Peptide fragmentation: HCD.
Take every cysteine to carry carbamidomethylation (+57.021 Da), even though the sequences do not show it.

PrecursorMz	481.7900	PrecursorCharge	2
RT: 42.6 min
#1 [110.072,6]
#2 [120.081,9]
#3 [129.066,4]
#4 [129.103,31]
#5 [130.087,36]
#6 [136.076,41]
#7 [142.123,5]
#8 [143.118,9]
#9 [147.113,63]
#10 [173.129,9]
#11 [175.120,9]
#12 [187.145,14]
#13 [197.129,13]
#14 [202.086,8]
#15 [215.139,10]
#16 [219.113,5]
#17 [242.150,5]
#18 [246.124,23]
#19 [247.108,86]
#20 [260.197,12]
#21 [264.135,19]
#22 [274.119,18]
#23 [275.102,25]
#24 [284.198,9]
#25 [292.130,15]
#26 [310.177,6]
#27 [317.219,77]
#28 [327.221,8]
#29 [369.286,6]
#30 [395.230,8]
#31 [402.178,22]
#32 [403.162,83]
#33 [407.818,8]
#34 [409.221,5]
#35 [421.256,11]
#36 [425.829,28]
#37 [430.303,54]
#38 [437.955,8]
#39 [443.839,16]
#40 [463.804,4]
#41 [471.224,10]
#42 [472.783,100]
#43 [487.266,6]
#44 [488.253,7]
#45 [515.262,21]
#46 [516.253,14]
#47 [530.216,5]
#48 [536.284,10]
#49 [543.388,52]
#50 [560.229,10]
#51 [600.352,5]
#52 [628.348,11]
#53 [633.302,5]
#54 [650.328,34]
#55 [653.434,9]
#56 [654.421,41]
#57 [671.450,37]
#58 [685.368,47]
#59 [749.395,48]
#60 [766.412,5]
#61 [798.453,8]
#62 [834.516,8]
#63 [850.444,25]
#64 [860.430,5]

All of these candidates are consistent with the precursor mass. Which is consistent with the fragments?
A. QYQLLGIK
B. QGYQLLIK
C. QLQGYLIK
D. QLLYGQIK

Pick A, QYQLLGIK.

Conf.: 0.99
Marked peaks: 147.11 y1, 260.20 y2, 317.22 y3, 430.30 y4, 543.39 y5, 671.45 y6, 834.52 y7, 292.13 b2, 129.10 y1-H2O, 130.09 y1-NH3, 654.42 y6-NH3, 274.12 b2-H2O, 275.10 b2-NH3, 402.18 b3-H2O, 403.16 b3-NH3, 515.26 b4-H2O, 628.35 b5-H2O, 685.37 b6-H2O, 798.45 b7-H2O, 264.14 a2, 472.78 prec-H2O(2+), 242.15 QL internal, 284.20 LLG internal, 136.08 imm(Y)